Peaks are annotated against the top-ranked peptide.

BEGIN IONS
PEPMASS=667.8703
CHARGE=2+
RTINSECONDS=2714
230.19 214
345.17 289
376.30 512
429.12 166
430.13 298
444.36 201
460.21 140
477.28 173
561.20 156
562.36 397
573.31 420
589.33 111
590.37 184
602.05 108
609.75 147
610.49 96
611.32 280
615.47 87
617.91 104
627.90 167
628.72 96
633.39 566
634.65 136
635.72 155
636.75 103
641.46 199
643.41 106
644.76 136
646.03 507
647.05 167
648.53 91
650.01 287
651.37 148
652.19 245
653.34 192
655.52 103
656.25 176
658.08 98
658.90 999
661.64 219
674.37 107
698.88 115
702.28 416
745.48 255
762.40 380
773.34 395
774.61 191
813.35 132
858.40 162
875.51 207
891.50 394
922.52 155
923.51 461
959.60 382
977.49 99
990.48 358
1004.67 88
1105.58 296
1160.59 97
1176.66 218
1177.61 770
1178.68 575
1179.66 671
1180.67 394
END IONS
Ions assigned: 345.17 = b1, 376.30 = y1, 444.36 = b2, 562.36 = y2, 573.31 = b3, 615.47 = y3-H2O, 633.39 = y3, 658.90 = prec-H2O(2+), 674.37 = a4, 702.28 = b4, 762.40 = y4, 773.34 = b5, 891.50 = y5, 959.60 = b6, 990.48 = y6
Top candidate: [TMT6plex]-DVEEAWK[TMT6plex] 99%
Modifications: a TMT 6/10/11-plex tag on the N-terminus and a TMT 6/10/11-plex tag on K7; Formula: C55[13C]8H97N11[15N]2O18; Measured neutral mass: 1333.726 Da; Order not fixed by the main ion series: none

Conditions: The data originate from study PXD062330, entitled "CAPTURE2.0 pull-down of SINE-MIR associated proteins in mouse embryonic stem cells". The biological source of the sample is Mus musculus. Sample conditions: strain: embryonic stem cells; material: cells; extract: CAPTURE2.0 biotin pull-down (biotinylated dCas9 with MIR-targeting sgRNAs). Proteolytic enzyme: trypsin. The instrument was Orbitrap Eclipse, and the fragmentation method was CID. Fragment m/z values are accurate only to about 0.5.